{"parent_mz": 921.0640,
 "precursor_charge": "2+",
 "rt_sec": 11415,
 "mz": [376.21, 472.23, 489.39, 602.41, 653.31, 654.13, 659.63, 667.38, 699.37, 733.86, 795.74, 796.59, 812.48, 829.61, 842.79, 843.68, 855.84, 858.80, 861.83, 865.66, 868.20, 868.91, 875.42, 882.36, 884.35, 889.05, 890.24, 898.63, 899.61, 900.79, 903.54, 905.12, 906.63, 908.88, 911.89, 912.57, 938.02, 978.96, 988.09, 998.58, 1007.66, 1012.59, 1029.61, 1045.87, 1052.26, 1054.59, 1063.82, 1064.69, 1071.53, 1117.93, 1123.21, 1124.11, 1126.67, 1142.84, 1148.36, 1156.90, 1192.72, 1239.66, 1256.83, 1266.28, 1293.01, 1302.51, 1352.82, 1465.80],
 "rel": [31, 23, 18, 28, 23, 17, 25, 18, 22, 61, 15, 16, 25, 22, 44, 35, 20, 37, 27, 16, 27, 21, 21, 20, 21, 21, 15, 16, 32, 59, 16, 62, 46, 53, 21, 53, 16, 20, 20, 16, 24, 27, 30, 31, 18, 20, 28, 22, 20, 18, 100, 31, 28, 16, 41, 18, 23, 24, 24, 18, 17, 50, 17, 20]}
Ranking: {"[TMT6plex]-NQLNLEANILLK[TMT6plex]": "99%"}
Calculated monoisotopic mass: 1840.1188 Da | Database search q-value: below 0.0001 | Protein match: 2-Hydroxyacid oxidase 2 (Hao2, Q07523) | Protein's organism: Rattus norvegicus | Measured neutral mass: 1840.113 Da
Peak annotations:
376.21 → y1
472.23 → b2
489.39 → y2
602.41 → y3
699.37 → b4
812.48 → b5
829.61 → y5
900.79 → y6
1012.59 → b7
1029.61 → y7
1126.67 → b8
1142.84 → y8
1239.66 → b9
1256.83 → y9
1352.82 → b10
1465.80 → b11

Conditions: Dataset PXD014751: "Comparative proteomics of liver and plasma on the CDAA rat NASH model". Origin (species): Rattus norvegicus. Sample details: strain: Han Wistar (RjHan:WI); time: 12 weeks on diet; diet: CDAA and CSAA animals mixed in one TMT plex. The proteins underwent trypsin digestion. Mass spectrometer Orbitrap Fusion Lumos, fragmentation CID. Expect fragment mass errors of up to 0.5 m/z.